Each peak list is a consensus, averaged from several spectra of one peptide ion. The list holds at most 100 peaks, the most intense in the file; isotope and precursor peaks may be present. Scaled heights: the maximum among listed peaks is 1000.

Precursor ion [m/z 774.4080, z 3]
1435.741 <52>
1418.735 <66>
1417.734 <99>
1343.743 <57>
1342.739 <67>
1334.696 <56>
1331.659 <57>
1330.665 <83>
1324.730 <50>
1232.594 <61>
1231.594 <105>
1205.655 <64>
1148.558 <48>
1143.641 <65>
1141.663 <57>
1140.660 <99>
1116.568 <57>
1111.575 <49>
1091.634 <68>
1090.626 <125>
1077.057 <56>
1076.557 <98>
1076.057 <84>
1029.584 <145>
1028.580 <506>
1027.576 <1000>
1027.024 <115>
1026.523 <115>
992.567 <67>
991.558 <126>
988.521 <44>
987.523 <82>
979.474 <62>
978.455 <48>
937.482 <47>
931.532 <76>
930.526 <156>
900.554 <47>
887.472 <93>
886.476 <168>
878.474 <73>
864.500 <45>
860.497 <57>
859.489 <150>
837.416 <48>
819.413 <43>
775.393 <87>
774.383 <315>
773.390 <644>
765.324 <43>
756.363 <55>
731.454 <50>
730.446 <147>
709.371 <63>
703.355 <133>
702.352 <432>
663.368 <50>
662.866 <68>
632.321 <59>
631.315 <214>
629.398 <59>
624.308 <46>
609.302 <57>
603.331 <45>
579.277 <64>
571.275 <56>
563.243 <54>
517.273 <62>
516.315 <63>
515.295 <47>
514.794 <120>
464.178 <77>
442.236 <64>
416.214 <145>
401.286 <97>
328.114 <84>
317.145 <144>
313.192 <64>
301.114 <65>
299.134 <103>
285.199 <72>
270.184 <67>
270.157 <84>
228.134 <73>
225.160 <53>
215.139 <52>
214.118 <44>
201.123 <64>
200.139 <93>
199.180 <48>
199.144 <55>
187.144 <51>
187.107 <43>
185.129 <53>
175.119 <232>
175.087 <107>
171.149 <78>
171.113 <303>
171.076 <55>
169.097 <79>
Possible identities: {"VAVTELAH(+57.02)IVDETLAANNLDR": "probable"}
Modifications: carbamidomethylation on H8
Elemental formula: C99H165N29O35
Theoretical neutral mass: 2320.2023 Da
Matched intensity: 36%
Backbone bonds with an ion: 14 of 20
Protein match: Beta-ketoacyl-[acyl-carrier-protein] synthase III (fabH, P0A6R0)
Peaks accounted for:
| m/z | ion |
|---|---|
| 171.113 | b2 |
| 175.119 | y1 |
| 270.184 | b3 |
| 517.273 | y4 |
| 603.331 | b11++ |
| 631.315 | y5 |
| 632.321 | y5 isotope |
| 702.352 | y6 |
| 703.355 | y6 isotope |
| 709.371 | b13-H2O++ |
| 756.363 | y7-NH3 |
| 819.413 | y14++ |
| 878.474 | b8 |
| 886.476 | y8 |
| 887.472 | y8 isotope |
| 987.523 | y9 |
| 988.521 | y9 isotope |
| 991.558 | b9 |
| 992.567 | b9 isotope |
| 1026.523 | y18++ |
| 1027.024 | y18++ isotope |
| 1076.057 | y19++ |
| 1076.557 | y19++ isotope |
| 1077.057 | y19++ 2nd isotope |
| 1090.626 | b10 |
| 1091.634 | b10 isotope |
| 1111.575 | y20++ |
| 1116.568 | y10 |
| 1205.655 | b11 |
| 1231.594 | y11 |
| 1232.594 | y11 isotope |
| 1330.665 | y12 |
| 1331.659 | y12 isotope |
| 1334.696 | b12 |
| 1417.734 | b13-H2O |
| 1418.735 | b13-H2O isotope |
| 1435.741 | b13 |

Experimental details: The biological source of the sample is Escherichia coli. The technique used to fragment the peptides was HCD.